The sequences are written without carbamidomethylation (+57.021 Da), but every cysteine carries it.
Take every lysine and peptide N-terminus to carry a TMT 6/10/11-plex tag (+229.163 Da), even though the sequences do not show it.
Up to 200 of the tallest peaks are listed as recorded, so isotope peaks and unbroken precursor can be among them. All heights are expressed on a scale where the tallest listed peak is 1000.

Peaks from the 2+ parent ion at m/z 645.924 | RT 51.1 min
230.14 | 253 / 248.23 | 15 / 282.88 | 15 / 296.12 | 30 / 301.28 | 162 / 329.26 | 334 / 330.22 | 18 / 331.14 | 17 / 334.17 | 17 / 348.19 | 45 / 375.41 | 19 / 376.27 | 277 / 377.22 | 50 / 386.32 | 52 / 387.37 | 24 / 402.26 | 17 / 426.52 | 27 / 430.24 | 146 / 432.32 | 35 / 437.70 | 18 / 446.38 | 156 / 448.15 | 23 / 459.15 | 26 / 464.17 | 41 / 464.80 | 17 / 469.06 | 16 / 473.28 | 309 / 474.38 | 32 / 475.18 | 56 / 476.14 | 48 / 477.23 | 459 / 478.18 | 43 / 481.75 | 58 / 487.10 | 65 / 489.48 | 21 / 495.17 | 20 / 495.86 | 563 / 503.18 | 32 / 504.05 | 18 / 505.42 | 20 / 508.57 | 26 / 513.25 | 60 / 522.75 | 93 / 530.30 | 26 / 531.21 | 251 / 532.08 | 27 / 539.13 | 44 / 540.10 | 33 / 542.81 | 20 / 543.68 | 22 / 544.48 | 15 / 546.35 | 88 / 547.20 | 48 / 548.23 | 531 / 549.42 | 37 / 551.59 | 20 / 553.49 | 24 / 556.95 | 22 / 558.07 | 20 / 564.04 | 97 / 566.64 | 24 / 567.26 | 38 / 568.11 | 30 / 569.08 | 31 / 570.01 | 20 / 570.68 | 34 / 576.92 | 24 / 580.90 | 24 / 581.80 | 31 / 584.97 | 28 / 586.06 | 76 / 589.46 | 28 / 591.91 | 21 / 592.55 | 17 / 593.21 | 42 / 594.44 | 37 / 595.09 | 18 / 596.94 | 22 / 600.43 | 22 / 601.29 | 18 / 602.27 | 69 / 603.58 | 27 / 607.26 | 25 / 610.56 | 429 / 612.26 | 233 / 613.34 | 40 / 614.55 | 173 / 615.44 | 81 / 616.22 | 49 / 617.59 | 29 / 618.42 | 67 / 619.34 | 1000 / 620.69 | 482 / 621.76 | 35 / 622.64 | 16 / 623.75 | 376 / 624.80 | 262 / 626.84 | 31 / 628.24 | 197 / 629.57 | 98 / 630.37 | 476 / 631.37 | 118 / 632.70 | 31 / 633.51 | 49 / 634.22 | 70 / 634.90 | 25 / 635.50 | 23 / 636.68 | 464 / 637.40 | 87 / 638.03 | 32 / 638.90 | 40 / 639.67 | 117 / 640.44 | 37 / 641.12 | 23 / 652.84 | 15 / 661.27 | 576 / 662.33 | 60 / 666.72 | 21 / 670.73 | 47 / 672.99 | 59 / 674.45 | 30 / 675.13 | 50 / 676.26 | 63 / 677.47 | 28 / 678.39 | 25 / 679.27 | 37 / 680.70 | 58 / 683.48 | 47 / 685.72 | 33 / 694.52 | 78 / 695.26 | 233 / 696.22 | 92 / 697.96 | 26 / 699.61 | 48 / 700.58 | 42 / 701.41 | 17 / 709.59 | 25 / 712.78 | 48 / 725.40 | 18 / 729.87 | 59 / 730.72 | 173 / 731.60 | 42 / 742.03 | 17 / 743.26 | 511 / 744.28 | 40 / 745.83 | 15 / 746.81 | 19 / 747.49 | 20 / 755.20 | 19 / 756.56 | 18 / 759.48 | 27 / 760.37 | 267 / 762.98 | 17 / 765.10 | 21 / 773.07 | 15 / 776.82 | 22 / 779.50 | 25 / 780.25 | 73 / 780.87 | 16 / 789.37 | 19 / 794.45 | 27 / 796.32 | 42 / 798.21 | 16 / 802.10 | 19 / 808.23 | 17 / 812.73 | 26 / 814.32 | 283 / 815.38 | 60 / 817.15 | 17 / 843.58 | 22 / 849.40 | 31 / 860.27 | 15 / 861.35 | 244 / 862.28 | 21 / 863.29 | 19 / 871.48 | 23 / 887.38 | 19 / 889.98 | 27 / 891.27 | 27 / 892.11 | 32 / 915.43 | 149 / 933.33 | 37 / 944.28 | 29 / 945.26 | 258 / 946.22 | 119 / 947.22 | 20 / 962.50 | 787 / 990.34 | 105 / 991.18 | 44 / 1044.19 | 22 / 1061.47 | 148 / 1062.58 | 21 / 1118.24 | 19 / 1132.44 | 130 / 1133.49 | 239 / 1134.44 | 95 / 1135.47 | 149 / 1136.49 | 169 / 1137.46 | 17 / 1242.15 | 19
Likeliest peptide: VTTVLATK
Probability correct: 99%
Runners-up: none found
Molecular formula: C53[13C]8H109N11[15N]2O16
Explained intensity: 38%
Backbone bonds with an ion: 7 of 7
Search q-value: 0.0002
Protein: Vacuolar protein sorting 13D (Vps13d, B1ART2)
Protein positions: 1326-1333
Precursor neutral mass: 1289.833 Da
Order not shown by the fragments: none
Annotated peaks: 301.28 a1 | 329.26 b1 | 376.27 y1 | 377.22 y1 iso1 | 430.24 b2 | 477.23 y2 | 478.18 y2 iso1 | 503.18 a3 | 513.25 b3-H2O | 531.21 b3 | 532.08 b3 iso1 | 548.23 y3 | 549.42 y3 iso1 | 612.26 b4-H2O | 613.34 b4-H2O iso1 | 630.37 b4 | 631.37 b4 iso1 | 636.68 p-H2O^2+ | 661.27 y4 | 662.33 y4 iso1 | 743.26 b5 | 744.28 b5 iso1 | 760.37 y5 | 814.32 b6 | 815.38 b6 iso1 | 861.35 y6 | 862.28 y6 iso1 | 915.43 b7 | 962.50 y7

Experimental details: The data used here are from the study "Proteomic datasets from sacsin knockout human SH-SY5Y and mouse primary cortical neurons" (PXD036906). The sample under study is from Mus musculus. The proteins had been digested by trypsin. How were the ions fragmented? By CID. Fragments were measured at unit resolution, so match them within 0.5 m/z.